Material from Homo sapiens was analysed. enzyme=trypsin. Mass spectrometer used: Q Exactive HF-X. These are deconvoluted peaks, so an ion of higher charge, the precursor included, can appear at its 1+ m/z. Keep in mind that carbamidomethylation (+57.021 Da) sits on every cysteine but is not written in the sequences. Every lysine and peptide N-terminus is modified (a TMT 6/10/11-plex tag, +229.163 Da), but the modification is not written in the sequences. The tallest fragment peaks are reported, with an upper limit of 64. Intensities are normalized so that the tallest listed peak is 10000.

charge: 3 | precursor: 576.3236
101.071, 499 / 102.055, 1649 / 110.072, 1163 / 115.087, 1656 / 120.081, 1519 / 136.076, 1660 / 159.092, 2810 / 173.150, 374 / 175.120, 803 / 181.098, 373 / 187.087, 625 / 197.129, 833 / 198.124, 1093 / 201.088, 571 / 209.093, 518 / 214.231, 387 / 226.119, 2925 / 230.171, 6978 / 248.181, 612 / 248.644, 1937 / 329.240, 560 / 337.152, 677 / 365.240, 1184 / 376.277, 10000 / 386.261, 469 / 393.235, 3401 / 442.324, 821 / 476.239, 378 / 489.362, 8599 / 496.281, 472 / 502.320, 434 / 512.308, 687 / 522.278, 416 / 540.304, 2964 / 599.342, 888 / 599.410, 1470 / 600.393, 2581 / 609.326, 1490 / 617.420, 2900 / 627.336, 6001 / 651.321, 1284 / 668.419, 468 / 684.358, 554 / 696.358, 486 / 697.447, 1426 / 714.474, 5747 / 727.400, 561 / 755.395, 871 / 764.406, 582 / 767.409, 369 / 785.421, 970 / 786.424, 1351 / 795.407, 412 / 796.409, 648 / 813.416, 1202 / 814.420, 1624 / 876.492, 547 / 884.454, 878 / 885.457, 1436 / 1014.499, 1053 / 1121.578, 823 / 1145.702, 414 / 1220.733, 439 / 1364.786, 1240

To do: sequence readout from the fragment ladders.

The precursor at m/z 576.3236 with charge 3+ has a neutral mass of 1725.949 Da.

For the y series, read from the C-terminus and start from water plus a proton (19.018):
y1 376.277: +357.259 = K(+229.16)
y2 489.362: +113.085 = L/I
y3 617.420: +128.058 = Q
y4 714.474: +97.054 = P
Final y -> MH+: 1012.48 = an unresolved gap

Starting from a proton (1.007), the b series reads from the N-terminus:
b1 393.235: +392.228 = Y with the terminal +229.16
b2 540.304: +147.069 = F
b3 627.336: +87.032 = S
b4 813.416: +186.080 = W
b5 884.454: +71.038 = A

The complement of y 714.474 lies 129.04 from b 884.454: E

It matches YFSWAEPQLK, which is 1725.950 Da by calculation. Note that the steps do not separate L from I.

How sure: 99%
Identified fragments: [(376.28, "y1"), (489.36, "y2"), (230.17, "cleaved tag"), (627.34, "b3"), (714.47, "y4"), (393.24, "b1"), (540.30, "b2"), (226.12, "internal PQ"), (617.42, "y3"), (159.09, "imm(W)"), (600.39, "y3-NH3"), (136.08, "imm(Y)"), (102.06, "imm(E)"), (120.08, "imm(F)"), (609.33, "b3-H2O"), (599.41, "y3-H2O"), (697.45, "y4-NH3"), (813.42, "b4"), (365.24, "a1"), (198.12, "internal PQ-CO"), (785.42, "a4"), (599.34, "a3"), (884.45, "b5"), (512.31, "a2"), (201.09, "internal AE"), (101.07, "imm(Q)"), (795.41, "b4-H2O")]